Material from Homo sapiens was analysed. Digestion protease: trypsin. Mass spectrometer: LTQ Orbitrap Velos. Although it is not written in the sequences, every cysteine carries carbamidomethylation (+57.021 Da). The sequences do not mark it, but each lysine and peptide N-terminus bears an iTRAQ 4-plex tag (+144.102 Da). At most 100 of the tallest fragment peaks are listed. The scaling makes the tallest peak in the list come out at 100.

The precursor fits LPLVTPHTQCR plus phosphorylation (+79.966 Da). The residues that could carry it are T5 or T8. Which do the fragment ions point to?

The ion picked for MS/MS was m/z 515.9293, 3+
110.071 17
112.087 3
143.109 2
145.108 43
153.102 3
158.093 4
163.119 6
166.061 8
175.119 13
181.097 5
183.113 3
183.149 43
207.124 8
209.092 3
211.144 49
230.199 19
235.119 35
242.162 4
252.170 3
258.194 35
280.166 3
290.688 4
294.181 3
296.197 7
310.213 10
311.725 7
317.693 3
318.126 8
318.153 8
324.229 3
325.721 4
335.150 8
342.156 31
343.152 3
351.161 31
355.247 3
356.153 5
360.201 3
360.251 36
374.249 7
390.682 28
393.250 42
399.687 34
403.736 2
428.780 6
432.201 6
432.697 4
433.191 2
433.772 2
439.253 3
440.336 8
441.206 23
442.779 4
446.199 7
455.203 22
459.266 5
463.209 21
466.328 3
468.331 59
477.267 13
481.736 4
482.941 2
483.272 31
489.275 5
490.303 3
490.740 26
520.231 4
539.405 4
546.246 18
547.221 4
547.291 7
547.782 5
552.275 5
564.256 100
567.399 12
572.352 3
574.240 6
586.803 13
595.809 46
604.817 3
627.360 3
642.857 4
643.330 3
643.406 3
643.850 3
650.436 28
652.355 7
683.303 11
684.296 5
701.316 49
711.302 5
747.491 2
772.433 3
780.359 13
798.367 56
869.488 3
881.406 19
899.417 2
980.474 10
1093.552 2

Localized to T5: LPLVT[Phospho]PHTQCR. Checked against y4 at 564.256, y5 at 701.316 and y6 at 798.367: T5 fits, no fit for T8.

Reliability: secure, 99%
Peak labels:
564.256,y4
468.331,b3
798.367,y6
211.144,int. PL
701.316,y5
595.809,y10-H3PO4 2+
145.108,whole tag
183.149,int. PL-CO
258.194,b1
235.119,int. PH
399.687,y6 2+
351.161,y5 2+
342.156,y5-H2O 2+
483.272,p-H3PO4 3+
390.682,y6-H2O 2+
650.436,b5-H3PO4
490.740,y8-H3PO4 2+
441.206,y7-H3PO4 2+
463.209,y3
230.199,a1
881.406,y7-H3PO4
546.246,y4-H2O
110.071,H immonium
175.119,y1
780.359,y6-H2O
567.399,b4
683.303,y5-H2O
980.474,y8-H3PO4
310.213,int. PLV
440.336,a3
207.124,int. PH-CO
318.126,y2-NH3
335.150,y2
684.296,y5-NH3
539.405,a4
158.093,y1-NH3
442.779,b7-H3PO4 2+
355.247,b2
112.087,R-NH3 immonium
1093.552,y9-H3PO4
747.491,b6-H3PO4